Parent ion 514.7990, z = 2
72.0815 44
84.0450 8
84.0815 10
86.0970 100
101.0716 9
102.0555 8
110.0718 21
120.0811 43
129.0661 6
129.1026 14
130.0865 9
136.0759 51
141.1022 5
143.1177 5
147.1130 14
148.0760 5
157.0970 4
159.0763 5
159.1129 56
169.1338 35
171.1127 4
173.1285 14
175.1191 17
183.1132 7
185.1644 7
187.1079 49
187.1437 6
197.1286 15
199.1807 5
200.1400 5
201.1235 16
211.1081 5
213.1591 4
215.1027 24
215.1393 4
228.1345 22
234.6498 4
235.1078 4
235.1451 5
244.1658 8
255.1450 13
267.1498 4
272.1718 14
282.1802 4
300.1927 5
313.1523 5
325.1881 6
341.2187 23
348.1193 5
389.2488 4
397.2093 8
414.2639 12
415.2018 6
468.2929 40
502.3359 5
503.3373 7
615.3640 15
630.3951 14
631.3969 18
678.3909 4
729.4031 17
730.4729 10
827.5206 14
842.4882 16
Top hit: SVLNFPVPR
Assignment confidence: 99%
Not ruled out: none found
Mass error: +1.9 ppm; Backbone bonds with an ion: 6 of 8; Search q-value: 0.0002; Observed mass: 1027.583 Da
Peak annotations:
V immonium	72.0815
L/I immonium	86.0970
F immonium	120.0811
a2	159.1129
int(PV-CO)	169.1338
y1	175.1191
int(VL-CO)	185.1644
b2	187.1079
int(PV)	197.1286
int(LN-CO)	200.1400
int(VL)	213.1591
int(LN)	228.1345
y4++	234.6498
y2-NH3	255.1450
y2	272.1718
b3-H2O	282.1802
b3	300.1927
b4-NH3	397.2093
y4	468.2929
y5	615.3640
y6	729.4031
y7	842.4882

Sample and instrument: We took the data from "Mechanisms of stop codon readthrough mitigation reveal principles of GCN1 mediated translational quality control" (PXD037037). Organisms in this study: Caenorhabditis elegans and Homo sapiens. Protease used: trypsin. Spectra were recorded on Q Exactive HF using HCD fragmentation.